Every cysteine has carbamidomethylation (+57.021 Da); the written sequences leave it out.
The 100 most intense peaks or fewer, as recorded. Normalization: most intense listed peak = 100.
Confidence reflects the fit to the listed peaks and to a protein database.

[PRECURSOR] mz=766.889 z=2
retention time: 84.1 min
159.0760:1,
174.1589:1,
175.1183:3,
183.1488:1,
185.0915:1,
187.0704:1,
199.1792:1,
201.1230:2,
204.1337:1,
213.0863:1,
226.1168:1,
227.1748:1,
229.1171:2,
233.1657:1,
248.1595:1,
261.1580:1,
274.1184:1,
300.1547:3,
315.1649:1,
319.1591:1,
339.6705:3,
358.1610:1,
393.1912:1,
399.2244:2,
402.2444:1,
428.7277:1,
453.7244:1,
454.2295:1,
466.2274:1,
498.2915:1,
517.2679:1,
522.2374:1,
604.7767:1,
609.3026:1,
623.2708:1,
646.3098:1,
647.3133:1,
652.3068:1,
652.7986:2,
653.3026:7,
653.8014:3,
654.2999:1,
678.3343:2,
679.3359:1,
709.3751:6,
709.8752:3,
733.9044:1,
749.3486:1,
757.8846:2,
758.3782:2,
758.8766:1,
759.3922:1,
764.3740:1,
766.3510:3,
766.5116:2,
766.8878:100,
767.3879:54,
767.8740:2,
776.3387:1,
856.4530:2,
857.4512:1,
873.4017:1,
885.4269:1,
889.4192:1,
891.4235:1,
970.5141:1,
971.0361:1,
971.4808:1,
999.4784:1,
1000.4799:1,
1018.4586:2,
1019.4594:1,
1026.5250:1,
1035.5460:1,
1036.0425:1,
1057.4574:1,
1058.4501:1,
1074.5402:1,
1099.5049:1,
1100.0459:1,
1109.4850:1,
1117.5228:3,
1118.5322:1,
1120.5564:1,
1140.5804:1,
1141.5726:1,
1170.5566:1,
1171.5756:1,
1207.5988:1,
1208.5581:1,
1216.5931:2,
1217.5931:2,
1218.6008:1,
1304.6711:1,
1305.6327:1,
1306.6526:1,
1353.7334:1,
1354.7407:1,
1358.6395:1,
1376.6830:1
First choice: DAIVVELDREMSR (very high, 99%)
Monoisotopic mass: 1531.7664 Da; Explained intensity: 73%; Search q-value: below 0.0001; Residues whose order the peaks leave open: L7-D8, M11-S12
What each peak is:
175.12	y1
393.19	y3
522.24	y4
678.33	y5
453.72	y7++
709.38	y12++
187.07	b2
300.15	b3
399.22	b4
498.29	b5
1140.58	b10
1358.64	b12
776.34	y6-NH3
889.42	y7-NH3
1018.46	y8-NH3
1117.52	y9-NH3
1216.59	y10-NH3
159.08	a2
757.88	precursor-H2O++
766.89	precursor++
358.16	int ELD
454.23	y7++ 13C
679.34	y5 13C
709.88	y12++ 13C
767.39	precursor++ 13C
1019.46	y8-NH3 13C
1118.53	y9-NH3 13C
1217.59	y10-NH3 13C
1218.60	y10-NH3 13C2

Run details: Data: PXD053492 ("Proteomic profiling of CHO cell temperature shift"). Sample species: Cricetulus griseus. The study asks how lowering culture temperature changes the proteome of a monoclonal antibody-producing CHO-K1 cell line. Shake-flask cultures were grown at 37 °C, and after 48 h some flasks were shifted to 31 °C while the others stayed at 37 °C. Cells were sampled for label-free LC-MS/MS proteomics. Sample conditions: strain: CHO-K1 (monoclonal antibody producing); material: cells; medium: SFM-II; treatment: temperature shift to 31 °C. Protease used: trypsin. The fragmentation method was HCD, and the measurements were made on Orbitrap Eclipse.